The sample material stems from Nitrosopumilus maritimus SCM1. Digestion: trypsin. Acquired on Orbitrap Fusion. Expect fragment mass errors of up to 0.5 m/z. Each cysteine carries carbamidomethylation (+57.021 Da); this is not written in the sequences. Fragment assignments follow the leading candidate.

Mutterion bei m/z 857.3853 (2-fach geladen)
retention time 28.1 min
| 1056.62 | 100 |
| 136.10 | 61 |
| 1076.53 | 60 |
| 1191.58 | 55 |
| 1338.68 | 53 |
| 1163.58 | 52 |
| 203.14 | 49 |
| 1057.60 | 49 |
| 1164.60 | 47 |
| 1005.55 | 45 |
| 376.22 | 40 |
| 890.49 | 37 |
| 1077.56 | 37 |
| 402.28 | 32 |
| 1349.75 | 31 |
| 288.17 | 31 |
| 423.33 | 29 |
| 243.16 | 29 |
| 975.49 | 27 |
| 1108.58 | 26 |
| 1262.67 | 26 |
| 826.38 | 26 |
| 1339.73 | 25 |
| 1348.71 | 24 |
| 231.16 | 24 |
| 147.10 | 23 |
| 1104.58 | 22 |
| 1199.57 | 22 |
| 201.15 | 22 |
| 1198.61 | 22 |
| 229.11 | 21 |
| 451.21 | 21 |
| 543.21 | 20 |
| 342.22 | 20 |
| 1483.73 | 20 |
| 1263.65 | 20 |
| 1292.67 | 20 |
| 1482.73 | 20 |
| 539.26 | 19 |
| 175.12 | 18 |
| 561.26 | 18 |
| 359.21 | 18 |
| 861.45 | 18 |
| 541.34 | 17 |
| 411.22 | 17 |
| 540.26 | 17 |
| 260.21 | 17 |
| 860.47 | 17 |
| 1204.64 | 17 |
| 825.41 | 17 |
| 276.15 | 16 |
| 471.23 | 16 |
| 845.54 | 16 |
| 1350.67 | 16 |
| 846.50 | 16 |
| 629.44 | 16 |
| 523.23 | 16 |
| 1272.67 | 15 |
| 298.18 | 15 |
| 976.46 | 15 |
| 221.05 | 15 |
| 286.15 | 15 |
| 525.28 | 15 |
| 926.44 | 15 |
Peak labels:
y1 +R 175.12
y2 +L 288.17
y3 +N 402.28
y5 +QV 629.44
y7 +TC 890.49
y8 +D 1005.55
y9 +A 1076.53
y10 +D 1191.58
y11 +F 1338.68
b2 +DL 229.11
b3 +M(ox) 376.22
b4 +F 523.23
b3-NH3 359.21
a2 201.15
y9 iso1 1077.56
y11 iso1 1339.73
Proposed peptide: DLM(ox)FDADTCQVNLR
Reliability: 0.99
PTMs: oxidation on M3; Molecular formula: C70H112N20O26S2; Monoisotopic mass: 1712.7498 Da; Share of listed intensity explained: 31%; Bond coverage: 10 of 13; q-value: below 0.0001; Protein: Methionine adenosyltransferase (Nmar_0085, A9A124); Protein positions: 86-99; Residues whose order the peaks leave open: D1-L2, T8-C9, Q10-V11